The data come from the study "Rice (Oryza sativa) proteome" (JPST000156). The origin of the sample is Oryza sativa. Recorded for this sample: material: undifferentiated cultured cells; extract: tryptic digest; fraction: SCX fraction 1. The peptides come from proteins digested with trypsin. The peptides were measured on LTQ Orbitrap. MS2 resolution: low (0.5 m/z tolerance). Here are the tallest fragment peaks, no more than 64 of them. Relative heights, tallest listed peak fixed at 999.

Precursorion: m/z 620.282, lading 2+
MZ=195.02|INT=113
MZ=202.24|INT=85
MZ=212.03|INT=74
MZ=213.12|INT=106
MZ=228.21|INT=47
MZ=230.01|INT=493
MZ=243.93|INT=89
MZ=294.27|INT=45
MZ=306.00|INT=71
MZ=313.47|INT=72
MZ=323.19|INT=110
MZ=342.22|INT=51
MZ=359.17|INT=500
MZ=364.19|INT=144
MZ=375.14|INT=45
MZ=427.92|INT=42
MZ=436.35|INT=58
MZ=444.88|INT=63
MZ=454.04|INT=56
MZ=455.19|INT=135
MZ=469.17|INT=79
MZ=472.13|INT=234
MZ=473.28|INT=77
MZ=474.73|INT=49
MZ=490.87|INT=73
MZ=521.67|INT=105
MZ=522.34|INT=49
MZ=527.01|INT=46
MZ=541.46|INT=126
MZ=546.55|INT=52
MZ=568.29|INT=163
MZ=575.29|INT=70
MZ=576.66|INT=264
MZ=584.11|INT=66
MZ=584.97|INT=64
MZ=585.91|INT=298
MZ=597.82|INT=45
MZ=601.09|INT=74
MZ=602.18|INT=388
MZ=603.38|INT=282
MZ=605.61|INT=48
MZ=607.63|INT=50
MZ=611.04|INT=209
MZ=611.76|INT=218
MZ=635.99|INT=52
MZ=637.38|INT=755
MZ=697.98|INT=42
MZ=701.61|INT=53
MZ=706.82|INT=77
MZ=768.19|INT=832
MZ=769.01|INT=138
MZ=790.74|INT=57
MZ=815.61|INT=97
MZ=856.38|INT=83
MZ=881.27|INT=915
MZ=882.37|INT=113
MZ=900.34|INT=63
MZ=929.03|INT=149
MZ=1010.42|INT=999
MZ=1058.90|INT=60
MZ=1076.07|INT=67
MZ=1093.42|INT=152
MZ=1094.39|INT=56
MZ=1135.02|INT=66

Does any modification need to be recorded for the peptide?
None to report.

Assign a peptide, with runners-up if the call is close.
NDELMDDLFK - confident, 99%

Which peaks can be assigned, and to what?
[(202.24, "a2"), (212.03, "b2-H2O"), (213.12, "b2-NH3"), (230.01, "b2"), (294.27, "y2"), (342.22, "b3-NH3"), (359.17, "b3"), (454.04, "b4-H2O"), (455.19, "b4-NH3"), (472.13, "b4"), (473.28, "b4 isotope"), (522.34, "y4"), (611.04, "precursor-H2O++"), (637.38, "y5"), (768.19, "y6"), (769.01, "y6 isotope"), (881.27, "y7"), (882.37, "y7 isotope"), (1010.42, "y8"), (1093.42, "b9"), (1094.39, "b9 isotope")]

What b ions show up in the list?
b2, b3, b4 and b9.

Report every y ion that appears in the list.
y2, y4, y5, y6, y7 and y8.

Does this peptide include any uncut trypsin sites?
No missed sites.

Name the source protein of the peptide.
Os12g0502200 protein (LOC_Os12g31800, Q2QQ97), residues 237 to 246.